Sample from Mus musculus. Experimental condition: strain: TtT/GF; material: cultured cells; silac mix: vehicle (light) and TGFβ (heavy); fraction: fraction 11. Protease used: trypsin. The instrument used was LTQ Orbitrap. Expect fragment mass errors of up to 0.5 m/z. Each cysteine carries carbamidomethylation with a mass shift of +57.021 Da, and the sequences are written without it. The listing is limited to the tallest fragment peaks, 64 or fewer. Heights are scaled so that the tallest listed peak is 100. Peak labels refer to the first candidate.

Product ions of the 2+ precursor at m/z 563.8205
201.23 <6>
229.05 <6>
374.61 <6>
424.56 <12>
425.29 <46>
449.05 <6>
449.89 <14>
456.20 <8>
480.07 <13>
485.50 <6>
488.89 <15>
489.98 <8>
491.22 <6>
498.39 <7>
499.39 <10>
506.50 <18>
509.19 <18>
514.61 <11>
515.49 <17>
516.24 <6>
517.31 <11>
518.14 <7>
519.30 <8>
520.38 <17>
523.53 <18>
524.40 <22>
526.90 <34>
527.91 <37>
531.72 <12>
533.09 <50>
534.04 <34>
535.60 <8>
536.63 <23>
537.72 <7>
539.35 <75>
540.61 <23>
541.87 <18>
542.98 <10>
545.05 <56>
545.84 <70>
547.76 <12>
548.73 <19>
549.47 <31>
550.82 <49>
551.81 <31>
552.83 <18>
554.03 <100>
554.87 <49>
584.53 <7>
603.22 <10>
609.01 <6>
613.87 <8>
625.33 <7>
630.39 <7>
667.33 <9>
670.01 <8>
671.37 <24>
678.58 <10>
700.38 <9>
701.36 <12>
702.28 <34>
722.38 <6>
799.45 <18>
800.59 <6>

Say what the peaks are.
y3 (425.29), y4 (524.40), y5 (671.37), y7(2+) (449.89), y8(2+) (506.50), b2 (229.05), b4 (456.20), b5 (603.22), b6 (702.28), a2 (201.23), y6 or b7 (799.45)

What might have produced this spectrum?
1. DIVQFVPFR(+6) (99%)

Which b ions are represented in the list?
b2, b4, b5 and b6.

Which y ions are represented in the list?
y3, y4, y5, y7 and y8.

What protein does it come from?
Copine-2 (Cpne2, P59108), residues 501 to 509; it is shared, with other genes numbering 7.

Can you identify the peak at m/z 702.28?
m/z 702.28 is assigned as b6, that is, the first 6 residues (DIVQFV), charge 1+.